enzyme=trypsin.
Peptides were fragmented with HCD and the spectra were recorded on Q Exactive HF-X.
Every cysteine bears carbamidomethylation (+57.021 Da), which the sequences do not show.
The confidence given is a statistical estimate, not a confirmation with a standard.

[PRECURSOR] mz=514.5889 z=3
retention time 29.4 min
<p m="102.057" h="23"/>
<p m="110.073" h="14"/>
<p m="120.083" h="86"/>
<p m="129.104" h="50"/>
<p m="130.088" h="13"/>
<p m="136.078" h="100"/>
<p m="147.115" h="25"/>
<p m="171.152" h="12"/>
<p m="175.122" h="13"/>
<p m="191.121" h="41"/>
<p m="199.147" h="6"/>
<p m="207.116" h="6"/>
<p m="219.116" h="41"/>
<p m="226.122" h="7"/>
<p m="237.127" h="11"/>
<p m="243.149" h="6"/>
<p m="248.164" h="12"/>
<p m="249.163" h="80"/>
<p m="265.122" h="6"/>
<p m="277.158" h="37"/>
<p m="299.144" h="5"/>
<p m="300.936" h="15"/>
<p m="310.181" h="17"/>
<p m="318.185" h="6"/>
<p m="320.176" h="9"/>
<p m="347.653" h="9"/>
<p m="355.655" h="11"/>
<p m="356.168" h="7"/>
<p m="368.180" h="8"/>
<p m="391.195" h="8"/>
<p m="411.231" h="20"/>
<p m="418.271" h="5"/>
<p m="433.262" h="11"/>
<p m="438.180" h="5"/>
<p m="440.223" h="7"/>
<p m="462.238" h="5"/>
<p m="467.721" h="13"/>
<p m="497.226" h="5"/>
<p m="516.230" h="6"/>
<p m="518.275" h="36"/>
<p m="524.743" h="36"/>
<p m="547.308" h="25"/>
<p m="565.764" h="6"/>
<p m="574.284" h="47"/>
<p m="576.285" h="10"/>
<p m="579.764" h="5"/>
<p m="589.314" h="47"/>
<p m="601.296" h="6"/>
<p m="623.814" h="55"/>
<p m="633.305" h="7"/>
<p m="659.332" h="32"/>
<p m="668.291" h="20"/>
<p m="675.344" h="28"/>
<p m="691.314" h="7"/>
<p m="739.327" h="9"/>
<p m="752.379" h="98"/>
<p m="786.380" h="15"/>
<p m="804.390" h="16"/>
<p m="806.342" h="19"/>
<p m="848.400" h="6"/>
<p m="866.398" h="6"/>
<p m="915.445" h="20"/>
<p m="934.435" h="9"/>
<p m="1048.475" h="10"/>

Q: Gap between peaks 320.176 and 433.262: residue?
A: Subtraction gives 113.086, which matches the residue mass of leucine or isoleucine (L/I) (113.084).

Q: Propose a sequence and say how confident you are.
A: RYLNEGDM[Oxidation]EAVTK - 0.99

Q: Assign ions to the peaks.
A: 102.06 = imm(E), 129.10 = y1-H2O, 130.09 = y1-NH3, 136.08 = imm(Y), 147.12 = y1, 248.16 = y2, 320.18 = b2, 418.27 = y4, 433.26 = b3, 547.31 = b4, 848.40 = b7, 866.40 = y8
Probably co-isolated: VMHENGAETYTYK, 3+, precursor 514.91. Ions: 310.18 = y2, 368.18 = b3, 411.23 = y3, 497.23 = b4, 668.29 = b6, 675.34 = y5, 739.33 = b7, 804.39 = y6